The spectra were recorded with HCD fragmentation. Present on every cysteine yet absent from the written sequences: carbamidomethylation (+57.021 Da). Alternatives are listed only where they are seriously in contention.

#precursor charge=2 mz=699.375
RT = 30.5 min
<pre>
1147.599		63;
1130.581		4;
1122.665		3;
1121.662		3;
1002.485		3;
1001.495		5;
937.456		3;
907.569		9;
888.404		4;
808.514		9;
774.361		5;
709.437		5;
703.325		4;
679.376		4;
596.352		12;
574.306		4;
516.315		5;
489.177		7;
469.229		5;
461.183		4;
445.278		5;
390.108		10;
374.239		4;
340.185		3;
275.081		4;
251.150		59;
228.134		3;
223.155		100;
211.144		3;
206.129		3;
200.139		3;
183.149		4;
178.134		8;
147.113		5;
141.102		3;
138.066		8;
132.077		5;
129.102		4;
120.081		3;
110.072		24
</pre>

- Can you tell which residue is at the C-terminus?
  The residue is lysine (K).

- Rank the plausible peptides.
  HIPLEEYAANLK - confident, 99%

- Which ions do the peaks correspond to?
  110.072 [Imm-H]; 129.102 [y1-H2O+]; 147.113 [y1+]; 183.149 [int. IP-CO]; 200.139 [int. NL-CO]; 211.144 [int. IP]; 223.155 [a2+]; 228.134 [int. NL]; 251.150 [b2+]; 340.185 [int. PLE]; 374.239 [y3+]; 445.278 [y4+]; 469.229 [y8++]; 516.315 [y5+]; 574.306 [y10++]; 679.376 [y6+]; 703.325 [int. PLEEYA]; 937.456 [y8+]; 1130.581 [y10-NH3+]; 1147.599 [y10+]